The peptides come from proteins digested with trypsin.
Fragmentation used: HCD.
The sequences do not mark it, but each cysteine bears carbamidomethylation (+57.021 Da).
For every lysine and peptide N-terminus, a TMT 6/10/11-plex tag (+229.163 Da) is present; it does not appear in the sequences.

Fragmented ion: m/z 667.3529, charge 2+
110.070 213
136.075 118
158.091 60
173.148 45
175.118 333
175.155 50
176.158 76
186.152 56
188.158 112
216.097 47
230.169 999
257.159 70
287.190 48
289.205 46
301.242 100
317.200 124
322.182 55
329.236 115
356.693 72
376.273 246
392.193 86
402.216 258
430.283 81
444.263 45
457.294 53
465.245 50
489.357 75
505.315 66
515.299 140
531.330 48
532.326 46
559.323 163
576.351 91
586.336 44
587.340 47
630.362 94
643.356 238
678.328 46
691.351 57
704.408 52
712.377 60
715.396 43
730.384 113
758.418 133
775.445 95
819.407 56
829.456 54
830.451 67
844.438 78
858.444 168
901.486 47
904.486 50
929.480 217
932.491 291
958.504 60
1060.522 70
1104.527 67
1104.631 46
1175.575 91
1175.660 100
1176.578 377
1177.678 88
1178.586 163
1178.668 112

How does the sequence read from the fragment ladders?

Since the precursor at m/z 667.3529 has charge 2+, its neutral mass is 1332.691 Da.

y-ion ladder, read starting at the C-terminus, from H2O plus a proton (19.018):
y1 175.118: +156.100 = R
y(n) 691.351: +516.233 = residues not identified by this step
y(n) 819.407: +128.056 = Q
y(n) 932.491: +113.084 = L/I
Gap from the last y ion to MH+: 401.21 = maybe D + G, after taking off the terminal +229.16; order not shown

The b series is read from the N-terminus and starts from a proton (1.007):
b1 287.190: +286.183 = G with the terminal +229.16
b2 402.216: +115.026 = D
b3 515.299: +113.083 = L/I
b4 643.356: +128.057 = Q
b5 730.384: +87.028 = S
b6 858.444: +128.060 = Q
b7 929.480: +71.036 = A
b8 1060.522: +131.042 = M
From: last b ion; to: whole peptide (MH+ - H2O); difference: 255.17 = maybe R + V; order not shown

Given the precursor mass, the b ion at 1060.522 and the y ion at 175.118 break bonds that are 99.07 apart: V

So the match is GDLQSQAMVR, and its mass works out to 1332.702 Da. The steps do not tell L from I, so the letters chosen there are not shown by the ladders.

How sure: almost certain, 99%
Peak annotations:
230.169	whole tag
175.118	y1
932.491	y8
402.216	b2
643.356	b4
929.480	b7
858.444	b6
515.299	b3
730.384	b5
257.159	y2-17
1060.522	b8
830.451	a6
158.091	y1-17
712.377	b5-18
691.351	y6
819.407	y7
287.190	b1
901.486	a7
Apparently also in the isolation window: SLEAQAEK (2+, m/z 667.39): y1 376.273, b2 430.283, y2 505.315, b3 559.323, y3 576.351, b4 630.362, y4 704.408, b5 758.418, y5 775.445, b6 829.456, y6 904.486